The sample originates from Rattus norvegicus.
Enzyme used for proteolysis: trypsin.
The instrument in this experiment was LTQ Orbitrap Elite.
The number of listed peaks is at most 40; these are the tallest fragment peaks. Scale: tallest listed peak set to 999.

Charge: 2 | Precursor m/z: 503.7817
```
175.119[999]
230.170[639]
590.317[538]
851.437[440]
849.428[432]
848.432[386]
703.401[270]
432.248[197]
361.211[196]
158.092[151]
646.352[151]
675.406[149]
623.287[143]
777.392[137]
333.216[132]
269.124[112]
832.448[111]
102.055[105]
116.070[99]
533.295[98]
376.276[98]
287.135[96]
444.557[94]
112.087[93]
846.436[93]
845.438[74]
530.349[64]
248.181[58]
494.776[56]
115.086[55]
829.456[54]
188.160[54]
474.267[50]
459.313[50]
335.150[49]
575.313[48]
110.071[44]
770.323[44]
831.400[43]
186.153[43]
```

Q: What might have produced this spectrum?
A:
1) (+229.16)-MATGLER 0.98

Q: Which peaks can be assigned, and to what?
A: 102.055 imm(E) | 112.087 imm(R-17) | 158.092 y1-17 | 175.119 y1 | 230.170 intact tag | 287.135 y2-17 | 333.216 a1 | 361.211 b1 | 432.248 b2 | 474.267 y4 | 494.776 precursor-18(2+) | 533.295 b3 | 575.313 y5 | 590.317 b4 | 646.352 y6 | 675.406 a5 | 703.401 b5 | 832.448 b6

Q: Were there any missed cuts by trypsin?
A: None.

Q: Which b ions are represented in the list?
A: b1, b2, b3, b4, b5 and b6.

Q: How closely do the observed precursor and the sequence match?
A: Using the theoretical m/z of 503.7813, one obtains an error of +0.8 ppm.

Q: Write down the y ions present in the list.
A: y1, y4, y5 and y6.